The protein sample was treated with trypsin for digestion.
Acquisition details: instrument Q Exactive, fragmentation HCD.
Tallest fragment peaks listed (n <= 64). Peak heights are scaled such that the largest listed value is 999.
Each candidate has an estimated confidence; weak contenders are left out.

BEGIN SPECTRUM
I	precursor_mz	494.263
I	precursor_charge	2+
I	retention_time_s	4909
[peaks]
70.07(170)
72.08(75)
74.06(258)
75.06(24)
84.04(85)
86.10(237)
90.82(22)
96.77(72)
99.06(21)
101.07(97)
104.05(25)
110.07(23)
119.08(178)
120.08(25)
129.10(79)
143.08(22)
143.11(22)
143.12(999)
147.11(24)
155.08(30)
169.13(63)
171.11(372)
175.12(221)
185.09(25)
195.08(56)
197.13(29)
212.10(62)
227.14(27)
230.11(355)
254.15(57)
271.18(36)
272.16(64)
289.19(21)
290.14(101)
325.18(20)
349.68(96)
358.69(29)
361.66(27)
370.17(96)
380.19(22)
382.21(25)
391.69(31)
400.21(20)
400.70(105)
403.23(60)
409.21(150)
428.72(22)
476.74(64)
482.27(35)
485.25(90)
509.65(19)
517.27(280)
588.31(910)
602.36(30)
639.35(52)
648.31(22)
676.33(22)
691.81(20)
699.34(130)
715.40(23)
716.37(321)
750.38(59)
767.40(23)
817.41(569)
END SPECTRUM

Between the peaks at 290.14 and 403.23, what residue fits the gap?
The difference is 113.09, which corresponds to leucine or isoleucine (L/I), residue mass 113.08.

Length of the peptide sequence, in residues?
Its length is 9 residues.

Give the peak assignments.
175.12 y1
290.14 y2
403.23 y3
517.27 y4
588.31 y5
716.37 y6
358.69 y6(2+)
817.41 y7
409.21 y7(2+)
171.11 b2
272.16 b3
699.34 y6-NH3
349.68 y6-H2O(2+)
400.21 y7-H2O(2+)
400.70 y7-NH3(2+)
254.15 b3-H2O
382.21 b4-H2O
143.12 a2
485.25 precursor-H2O(2+)
212.10 TQ-H2O internal
230.11 TQ internal
74.06 immonium T
84.04 immonium Q-NH3
86.10 immonium L/I
101.07 immonium Q

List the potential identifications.
GITQANLDR
ID confidence: 0.99
Alternative assignments: none

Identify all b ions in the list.
b2 and b3.

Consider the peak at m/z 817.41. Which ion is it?
m/z 817.41 is due to y7, that is, the last 7 residues (TQANLDR), charge 1+.

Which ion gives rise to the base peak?
m/z 143.12 = a2; the first 2 residues (GI), charge 1+, minus CO.